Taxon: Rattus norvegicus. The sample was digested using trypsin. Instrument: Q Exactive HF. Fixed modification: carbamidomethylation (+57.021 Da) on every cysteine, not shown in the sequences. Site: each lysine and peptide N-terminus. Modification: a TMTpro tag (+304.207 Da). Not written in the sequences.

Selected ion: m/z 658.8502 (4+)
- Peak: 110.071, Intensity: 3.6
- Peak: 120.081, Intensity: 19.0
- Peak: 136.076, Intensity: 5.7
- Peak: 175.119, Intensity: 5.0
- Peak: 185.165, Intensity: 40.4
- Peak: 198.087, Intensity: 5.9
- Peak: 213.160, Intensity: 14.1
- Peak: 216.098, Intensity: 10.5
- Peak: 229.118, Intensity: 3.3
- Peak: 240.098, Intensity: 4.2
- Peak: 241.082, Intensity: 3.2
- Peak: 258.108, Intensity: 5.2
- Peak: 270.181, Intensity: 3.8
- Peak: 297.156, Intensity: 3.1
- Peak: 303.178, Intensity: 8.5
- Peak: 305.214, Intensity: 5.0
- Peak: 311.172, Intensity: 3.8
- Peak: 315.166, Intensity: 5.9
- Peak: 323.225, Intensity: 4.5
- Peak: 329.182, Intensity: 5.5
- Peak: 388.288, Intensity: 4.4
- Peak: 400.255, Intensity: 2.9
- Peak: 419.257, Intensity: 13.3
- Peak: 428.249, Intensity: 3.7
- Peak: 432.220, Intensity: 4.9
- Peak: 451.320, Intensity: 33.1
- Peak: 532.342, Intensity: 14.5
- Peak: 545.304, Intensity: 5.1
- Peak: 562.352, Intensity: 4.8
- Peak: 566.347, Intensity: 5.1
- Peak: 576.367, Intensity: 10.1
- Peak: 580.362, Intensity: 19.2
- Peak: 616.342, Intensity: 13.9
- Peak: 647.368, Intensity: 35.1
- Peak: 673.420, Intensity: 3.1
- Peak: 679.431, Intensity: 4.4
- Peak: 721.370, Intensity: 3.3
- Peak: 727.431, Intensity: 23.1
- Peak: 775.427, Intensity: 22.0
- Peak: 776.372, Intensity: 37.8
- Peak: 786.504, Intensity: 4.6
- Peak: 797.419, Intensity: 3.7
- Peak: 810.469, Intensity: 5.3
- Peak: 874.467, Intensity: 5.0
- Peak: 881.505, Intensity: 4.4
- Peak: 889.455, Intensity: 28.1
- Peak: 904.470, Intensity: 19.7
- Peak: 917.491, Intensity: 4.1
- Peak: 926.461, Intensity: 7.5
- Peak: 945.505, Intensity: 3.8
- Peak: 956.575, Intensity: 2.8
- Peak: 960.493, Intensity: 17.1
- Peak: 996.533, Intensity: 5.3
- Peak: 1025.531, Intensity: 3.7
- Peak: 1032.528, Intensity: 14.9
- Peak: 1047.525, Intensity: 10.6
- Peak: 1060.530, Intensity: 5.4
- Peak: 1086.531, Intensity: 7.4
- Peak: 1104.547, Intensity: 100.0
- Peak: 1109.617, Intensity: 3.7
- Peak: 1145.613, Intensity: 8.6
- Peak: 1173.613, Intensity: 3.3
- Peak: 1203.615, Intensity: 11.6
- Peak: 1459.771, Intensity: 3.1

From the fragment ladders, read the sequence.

A neutral mass of 2631.372 Da follows from the precursor at m/z 658.8502 with charge 4+.

y-ion ladder, read starting at the C-terminus, from H2O plus a proton (19.018):
y1 451.320: +432.302 = K(+304.21)
y2 580.362: +129.042 = E
y3 727.431: +147.069 = F
y4 874.467: +147.036 = M(+15.99)
y5 945.505: +71.038 = A
y6 1060.530: +115.025 = D
y7 1173.613: +113.083 = L/I
Mass difference, last y ion to MH+: 1458.77 = residues not identified by this step

b series, reading in from the N-terminus, initial value a proton (1.007):
b1 419.257: +418.250 = N with the terminal +304.21
b2 532.342: +113.085 = L/I
b3 647.368: +115.026 = D
b4 775.427: +128.059 = Q
b5 904.470: +129.043 = E
b6 1032.528: +128.058 = Q
b7 1145.613: +113.085 = L/I
b ion 1459.771: +314.158 = residues not identified by this step

Result: NLDQEQL[314.158 Da]LDAM[Oxidation]FEK, incomplete where a mass is shown. Any L could be I.

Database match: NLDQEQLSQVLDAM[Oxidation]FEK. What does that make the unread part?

SQV accounts for the 314.158 gap (calc. 314.159).
The peptide's calculated mass is 2631.371 Da.

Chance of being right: 0.99
What each peak is: y1+ +K (451.320), y2+ +E (580.362), y3+ +F (727.431), y4+ +M[Oxidation] (874.467), y5+ +A (945.505), y6+ +D (1060.530), y7+ +L (1173.613), b1+ +N (419.257), b2+ +L (532.342), b3+ +D (647.368), b4+ +Q (775.427), b5+ +E (904.470), b6+ +Q (1032.528), b7+ +L (1145.613), b10+ +SQV (1459.771), y2-H2O+ (562.352), y4-CH4SO+ (810.469), y5-CH4SO+ (881.505), y6-CH4SO+ (996.533), y7-CH4SO+ (1109.617), internal SQV-H2O (297.156), internal QLS-H2O (311.172), internal SQV (315.166), internal QLS (329.182), internal LSQV (428.249), Imm-F (120.081), cleaved tag (305.214)